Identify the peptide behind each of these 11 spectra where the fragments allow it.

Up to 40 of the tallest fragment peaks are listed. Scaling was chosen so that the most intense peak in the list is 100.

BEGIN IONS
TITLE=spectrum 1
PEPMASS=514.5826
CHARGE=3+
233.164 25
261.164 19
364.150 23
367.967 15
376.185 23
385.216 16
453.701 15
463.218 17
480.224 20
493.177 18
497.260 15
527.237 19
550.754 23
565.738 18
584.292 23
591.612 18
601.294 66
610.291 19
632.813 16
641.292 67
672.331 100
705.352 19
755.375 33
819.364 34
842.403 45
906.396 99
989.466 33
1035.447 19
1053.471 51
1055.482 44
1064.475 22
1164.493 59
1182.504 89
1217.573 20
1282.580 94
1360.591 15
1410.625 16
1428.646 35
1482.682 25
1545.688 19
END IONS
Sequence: IFVEFSM[Oxidation]ASETHK
Estimated probability: 99%
What each peak is:
m/z 385.216: y3
m/z 601.294: y5
m/z 672.331: y6
m/z 819.364: y7
m/z 906.396: y8
m/z 453.701: y8++
m/z 1053.471: y9
m/z 527.237: y9++
m/z 1182.504: y10
m/z 641.292: y11++
m/z 1428.646: y12
m/z 842.403: y8-CH4SO
m/z 989.466: y9-CH4SO
m/z 1035.447: y9-H2O
m/z 1164.493: y10-H2O
m/z 1217.573: y11-CH4SO
m/z 1410.625: y12-H2O
m/z 705.352: b6-H2O
m/z 233.164: a2
m/z 364.150: internal-EFS
m/z 376.185: internal-FVE
m/z 463.218: internal-VEFS

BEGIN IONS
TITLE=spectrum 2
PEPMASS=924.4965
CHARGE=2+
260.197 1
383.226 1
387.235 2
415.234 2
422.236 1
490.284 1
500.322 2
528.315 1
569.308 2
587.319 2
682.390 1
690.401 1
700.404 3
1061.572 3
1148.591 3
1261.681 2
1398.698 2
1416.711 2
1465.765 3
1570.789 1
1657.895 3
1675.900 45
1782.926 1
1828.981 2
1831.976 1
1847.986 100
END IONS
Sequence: TAPLGFISHSFSLTELK
Estimated probability: 99%
What each peak is:
m/z 260.197: y2
m/z 490.284: y4
m/z 690.401: y6
m/z 1061.572: y9
m/z 1148.591: y10
m/z 1261.681: y11
m/z 1465.765: y13
m/z 1675.900: y15
m/z 383.226: b4
m/z 587.319: b6
m/z 700.404: b7
m/z 1657.895: y15-H2O
m/z 422.236: b5-H2O
m/z 569.308: b6-H2O
m/z 682.390: b7-H2O
m/z 1570.789: b15-H2O
m/z 1847.986: p
m/z 415.234: internal-PLGF
m/z 528.315: internal-PLGFI

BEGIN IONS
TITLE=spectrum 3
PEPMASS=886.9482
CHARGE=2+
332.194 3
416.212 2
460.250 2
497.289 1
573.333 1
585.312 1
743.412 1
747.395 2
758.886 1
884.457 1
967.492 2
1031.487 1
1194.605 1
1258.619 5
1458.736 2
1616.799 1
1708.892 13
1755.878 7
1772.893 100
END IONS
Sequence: GVTSAVNIM[Oxidation]HSSLQQGK
Estimated probability: 90%
What each peak is:
m/z 332.194: y3
m/z 460.250: y4
m/z 573.333: y5
m/z 747.395: y7
m/z 884.457: y8
m/z 1031.487: y9
m/z 1258.619: y11
m/z 1616.799: y15
m/z 416.212: b5
m/z 967.492: y9-CH4SO
m/z 1772.893: p

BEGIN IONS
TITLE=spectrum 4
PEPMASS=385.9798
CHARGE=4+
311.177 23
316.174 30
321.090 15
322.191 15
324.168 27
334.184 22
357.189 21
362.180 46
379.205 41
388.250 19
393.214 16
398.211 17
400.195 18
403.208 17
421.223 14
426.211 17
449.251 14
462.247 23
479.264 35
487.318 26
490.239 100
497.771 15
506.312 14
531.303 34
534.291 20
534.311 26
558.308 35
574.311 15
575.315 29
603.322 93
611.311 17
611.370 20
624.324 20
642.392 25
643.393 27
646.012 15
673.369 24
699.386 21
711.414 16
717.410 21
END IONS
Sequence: QLHQLLPSHVLQK
Estimated probability: 90%
What each peak is:
m/z 388.250: y3
m/z 487.318: y4
m/z 711.414: y6
m/z 379.205: b3
m/z 362.180: b3-NH3
m/z 490.239: b4-NH3
m/z 603.322: b5-NH3
m/z 324.168: internal-SHV

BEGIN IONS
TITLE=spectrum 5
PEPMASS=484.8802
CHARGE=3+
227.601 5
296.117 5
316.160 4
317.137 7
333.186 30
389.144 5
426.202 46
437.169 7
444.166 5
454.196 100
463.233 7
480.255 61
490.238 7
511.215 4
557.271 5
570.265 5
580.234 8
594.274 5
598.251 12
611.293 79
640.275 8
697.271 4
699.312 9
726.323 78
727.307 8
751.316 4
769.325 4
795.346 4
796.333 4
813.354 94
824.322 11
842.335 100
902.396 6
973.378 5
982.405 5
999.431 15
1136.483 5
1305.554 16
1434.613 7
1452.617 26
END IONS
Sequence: RC[Carbamidomethyl]HWSDMFTGR
Estimated probability: 99%
What each peak is:
m/z 333.186: y3
m/z 480.255: y4
m/z 611.293: y5
m/z 726.323: y6
m/z 813.354: y7
m/z 999.431: y8
m/z 1136.483: y9
m/z 317.137: b2
m/z 454.196: b3
m/z 227.601: b3++
m/z 640.275: b4
m/z 727.307: b5
m/z 842.335: b6
m/z 973.378: b7
m/z 316.160: y3-NH3
m/z 463.233: y4-NH3
m/z 594.274: y5-NH3
m/z 795.346: y7-H2O
m/z 796.333: y7-NH3
m/z 982.405: y8-NH3
m/z 437.169: b3-NH3
m/z 824.322: b6-H2O
m/z 426.202: a3
m/z 699.312: a5
m/z 1452.617: p
m/z 389.144: internal-WSD

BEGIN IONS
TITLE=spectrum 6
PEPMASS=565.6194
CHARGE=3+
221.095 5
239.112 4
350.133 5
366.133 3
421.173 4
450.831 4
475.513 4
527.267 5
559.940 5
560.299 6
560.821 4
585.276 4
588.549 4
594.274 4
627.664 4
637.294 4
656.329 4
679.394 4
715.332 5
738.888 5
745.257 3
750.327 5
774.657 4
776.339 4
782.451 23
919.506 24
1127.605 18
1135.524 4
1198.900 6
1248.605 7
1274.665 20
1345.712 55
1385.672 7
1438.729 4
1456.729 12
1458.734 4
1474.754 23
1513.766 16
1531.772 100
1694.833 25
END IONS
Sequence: YGEAFAHHGSLQIHK
Estimated probability: 99%
What each peak is:
m/z 782.451: y7
m/z 919.506: y8
m/z 1127.605: y10
m/z 1274.665: y11
m/z 1345.712: y12
m/z 1474.754: y13
m/z 1531.772: y14
m/z 221.095: b2
m/z 350.133: b3
m/z 421.173: b4
m/z 776.339: b7
m/z 1456.729: y13-H2O
m/z 1513.766: y14-H2O
m/z 559.940: p-NH3+++
m/z 1694.833: p

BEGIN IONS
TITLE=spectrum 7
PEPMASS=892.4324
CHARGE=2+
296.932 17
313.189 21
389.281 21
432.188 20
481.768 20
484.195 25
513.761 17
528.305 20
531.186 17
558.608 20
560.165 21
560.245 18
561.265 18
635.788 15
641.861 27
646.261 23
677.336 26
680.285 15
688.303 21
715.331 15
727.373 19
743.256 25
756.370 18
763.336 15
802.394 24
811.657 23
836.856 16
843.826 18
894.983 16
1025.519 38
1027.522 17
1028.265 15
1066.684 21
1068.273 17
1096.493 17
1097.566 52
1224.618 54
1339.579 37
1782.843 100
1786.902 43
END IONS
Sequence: LC[Carbamidomethyl]ASGAGAAPDPAVEEIR
Estimated probability: 60%
Also possible: anything else (40%)
What each peak is:
m/z 1025.519: y9
m/z 1224.618: y12
m/z 432.188: b4
m/z 560.245: b6
m/z 688.303: b8

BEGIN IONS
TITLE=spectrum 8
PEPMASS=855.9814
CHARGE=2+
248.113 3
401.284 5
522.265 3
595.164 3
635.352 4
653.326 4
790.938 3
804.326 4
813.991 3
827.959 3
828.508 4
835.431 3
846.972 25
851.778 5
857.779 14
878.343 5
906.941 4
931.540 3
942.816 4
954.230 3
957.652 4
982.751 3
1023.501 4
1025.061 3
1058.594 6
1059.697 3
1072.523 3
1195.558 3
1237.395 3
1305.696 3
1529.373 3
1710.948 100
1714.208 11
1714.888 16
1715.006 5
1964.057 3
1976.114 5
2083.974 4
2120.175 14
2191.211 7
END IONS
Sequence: HSLTTLTEQWIILR
Estimated probability: 60%
Also possible: anything else (40%)
What each peak is:
m/z 401.284: y3
m/z 828.508: y6
m/z 1058.594: y8
m/z 522.265: b5-H2O
m/z 635.352: b6-H2O
m/z 846.972: p-H2O++
m/z 1710.948: p

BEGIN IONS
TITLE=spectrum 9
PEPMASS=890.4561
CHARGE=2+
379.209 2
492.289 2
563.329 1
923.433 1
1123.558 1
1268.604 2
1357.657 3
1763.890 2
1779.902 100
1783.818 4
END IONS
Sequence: HGAILAC[Carbamidomethyl]AEVTYALYK
Estimated probability: 90%
What each peak is:
m/z 379.209: b4
m/z 492.289: b5
m/z 563.329: b6
m/z 923.433: b9
m/z 1123.558: b11
m/z 1357.657: b13
m/z 1268.604: b12-H2O
m/z 1779.902: p

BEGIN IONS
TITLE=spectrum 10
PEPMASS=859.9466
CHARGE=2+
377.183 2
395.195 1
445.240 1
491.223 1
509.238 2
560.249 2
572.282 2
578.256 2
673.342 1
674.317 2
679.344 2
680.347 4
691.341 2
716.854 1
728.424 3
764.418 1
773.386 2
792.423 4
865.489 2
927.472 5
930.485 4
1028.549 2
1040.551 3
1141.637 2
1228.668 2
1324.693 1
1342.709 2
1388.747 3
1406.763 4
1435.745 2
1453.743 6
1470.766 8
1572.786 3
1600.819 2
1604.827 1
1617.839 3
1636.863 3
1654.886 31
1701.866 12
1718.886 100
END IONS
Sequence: TFQNSLVHLGLNTM[Oxidation]K
Estimated probability: 99%
What each peak is:
m/z 395.195: y3
m/z 509.238: y4
m/z 679.344: y6
m/z 792.423: y7
m/z 1028.549: y9
m/z 1141.637: y10
m/z 1228.668: y11
m/z 1342.709: y12
m/z 1470.766: y13
m/z 1617.839: y14
m/z 377.183: b3
m/z 491.223: b4
m/z 578.256: b5
m/z 691.341: b6
m/z 927.472: b8
m/z 1040.551: b9
m/z 1324.693: b12
m/z 1572.786: b14
m/z 445.240: y4-CH4SO
m/z 728.424: y7-CH4SO
m/z 865.489: y8-CH4SO
m/z 1453.743: y13-NH3
m/z 1600.819: y14-NH3
m/z 560.249: b5-H2O
m/z 674.317: b6-NH3
m/z 773.386: b7-NH3
m/z 1718.886: p

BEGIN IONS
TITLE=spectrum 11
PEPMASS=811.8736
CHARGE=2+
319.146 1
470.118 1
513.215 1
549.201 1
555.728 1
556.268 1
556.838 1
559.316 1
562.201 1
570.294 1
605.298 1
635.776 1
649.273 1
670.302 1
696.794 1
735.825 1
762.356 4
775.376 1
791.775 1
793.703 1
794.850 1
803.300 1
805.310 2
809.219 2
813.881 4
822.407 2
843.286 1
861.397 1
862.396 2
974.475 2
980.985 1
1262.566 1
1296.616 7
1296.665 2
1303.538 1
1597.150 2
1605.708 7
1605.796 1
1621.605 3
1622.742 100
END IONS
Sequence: YYNAHIQEIDNDK
Estimated probability: 90%
What each peak is:
m/z 861.397: y7
m/z 974.475: y8
m/z 556.268: y9++
m/z 1296.616: y11
m/z 649.273: b5
m/z 762.356: b6
m/z 1622.742: p

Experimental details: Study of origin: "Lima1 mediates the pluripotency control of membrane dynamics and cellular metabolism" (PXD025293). Species sampled: Mus musculus. The study examines the role of Lima1 in mouse embryos and pluripotent stem cells, including its control by the naive pluripotency circuit and its function in membrane blebbing and mitochondrial energetics. This proteomics dataset identifies potential Lima1 interactors by proximity-dependent biotinylation followed by enrichment of biotinylated peptides. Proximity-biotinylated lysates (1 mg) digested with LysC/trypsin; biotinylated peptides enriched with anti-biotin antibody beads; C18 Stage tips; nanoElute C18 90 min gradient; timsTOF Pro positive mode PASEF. The peptides result from digestion with trypsin. Spectra from timsTOF Pro. Fragments with a clear isotope pattern were recalculated as singly charged ions.